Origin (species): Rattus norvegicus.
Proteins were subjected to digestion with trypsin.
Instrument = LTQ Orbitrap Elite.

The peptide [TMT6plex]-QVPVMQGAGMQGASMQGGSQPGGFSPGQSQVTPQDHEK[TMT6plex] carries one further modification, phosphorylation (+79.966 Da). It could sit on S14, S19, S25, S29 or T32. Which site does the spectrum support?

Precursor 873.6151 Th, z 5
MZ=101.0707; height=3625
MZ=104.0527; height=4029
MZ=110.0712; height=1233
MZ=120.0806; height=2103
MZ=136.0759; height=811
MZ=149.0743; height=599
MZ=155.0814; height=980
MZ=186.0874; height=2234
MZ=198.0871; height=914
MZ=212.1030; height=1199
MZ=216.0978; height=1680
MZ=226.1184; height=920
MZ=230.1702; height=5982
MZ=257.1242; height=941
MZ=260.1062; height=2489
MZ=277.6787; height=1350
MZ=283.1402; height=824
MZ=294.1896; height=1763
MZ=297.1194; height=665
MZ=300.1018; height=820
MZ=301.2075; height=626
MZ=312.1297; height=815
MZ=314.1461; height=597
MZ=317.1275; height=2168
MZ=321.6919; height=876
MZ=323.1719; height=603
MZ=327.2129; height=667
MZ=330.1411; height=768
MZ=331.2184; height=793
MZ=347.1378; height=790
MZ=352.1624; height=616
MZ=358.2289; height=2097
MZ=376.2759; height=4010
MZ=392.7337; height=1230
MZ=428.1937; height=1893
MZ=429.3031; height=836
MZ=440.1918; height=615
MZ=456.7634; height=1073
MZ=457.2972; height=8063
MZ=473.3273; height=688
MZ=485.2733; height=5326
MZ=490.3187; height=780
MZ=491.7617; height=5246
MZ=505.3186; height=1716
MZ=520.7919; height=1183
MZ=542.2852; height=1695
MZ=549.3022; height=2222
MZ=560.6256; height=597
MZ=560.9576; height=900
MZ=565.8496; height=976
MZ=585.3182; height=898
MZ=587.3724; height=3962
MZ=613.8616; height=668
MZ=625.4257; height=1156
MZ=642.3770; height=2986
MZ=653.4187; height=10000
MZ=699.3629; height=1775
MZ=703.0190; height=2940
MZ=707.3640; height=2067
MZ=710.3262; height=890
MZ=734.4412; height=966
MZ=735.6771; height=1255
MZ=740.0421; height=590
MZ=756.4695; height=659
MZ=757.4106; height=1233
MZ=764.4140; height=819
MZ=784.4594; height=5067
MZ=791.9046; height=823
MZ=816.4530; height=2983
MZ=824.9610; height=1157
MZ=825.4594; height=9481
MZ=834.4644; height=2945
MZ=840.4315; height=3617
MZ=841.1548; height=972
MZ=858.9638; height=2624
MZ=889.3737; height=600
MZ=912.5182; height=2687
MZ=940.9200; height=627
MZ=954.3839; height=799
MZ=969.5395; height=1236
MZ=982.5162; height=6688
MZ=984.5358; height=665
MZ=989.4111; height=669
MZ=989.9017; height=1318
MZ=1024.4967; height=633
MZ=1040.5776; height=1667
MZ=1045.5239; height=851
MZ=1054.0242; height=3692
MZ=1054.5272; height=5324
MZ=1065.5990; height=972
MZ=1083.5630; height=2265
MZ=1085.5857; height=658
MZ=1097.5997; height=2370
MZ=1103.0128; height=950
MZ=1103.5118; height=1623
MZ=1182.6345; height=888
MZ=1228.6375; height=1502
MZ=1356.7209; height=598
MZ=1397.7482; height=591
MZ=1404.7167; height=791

Fits S25, not S29: y10^2 at 699.3629, y12^2 at 791.9046 and y13^2 at 840.4315. Take y18^3 at 735.6771 and y18^2 at 1103.0128: this evidence fits S25 and not S19. The fragment evidence, y10^2 at 699.3629, y13^2 at 840.4315 and y7 at 1083.5630, agrees with S25 but not with T32. Modification site S25, peptide [TMT6plex]-QVPVMQGAGMQGASMQGGSQPGGFS[Phospho]PGQSQVTPQDHEK[TMT6plex].

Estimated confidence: 95%
Identified fragments:
* 101.0707 = imm. Q
* 104.0527 = imm. M
* 110.0712 = imm. H
* 120.0806 = imm. F
* 155.0814 = internal PG
* 186.0874 = internal QG
* 198.0871 = internal SQ-18
* 212.1030 = internal PGG
* 216.0978 = internal SQ
* 226.1184 = internal QP
* 230.1702 = whole tag
* 257.1242 = internal QGA
* 260.1062 = internal MQ
* 283.1402 = internal QPG
* 314.1461 = internal QGAG
* 317.1275 = internal MQG
* 321.6919 = y3^2
* 330.1411 = internal QGGS
* 347.1378 = internal SMQ
* 358.2289 = b1
* 376.2759 = y1
* 429.3031 = a2
* 457.2972 = b2
* 491.7617 = y6^2
* 505.3186 = y2
* 542.2852 = y7^2
* 560.6256 = y13^3
* 560.9576 = y13^3 M+1
* 625.4257 = a4
* 642.3770 = y3
* 653.4187 = b4
* 699.3629 = y10^2
* 735.6771 = y18^3
* 756.4695 = a5
* 757.4106 = y4
* 784.4594 = b5
* 791.9046 = y12^2
* 840.4315 = y13^2
* 912.5182 = b6
* 969.5395 = b7
* 982.5162 = y6
* 1040.5776 = b8
* 1054.0242 = y18-98^2
* 1054.5272 = y18-98^2 M+1
* 1083.5630 = y7
* 1097.5997 = b9
* 1103.0128 = y18^2
* 1103.5118 = y18^2 M+1
* 1182.6345 = y8
* 1228.6375 = b10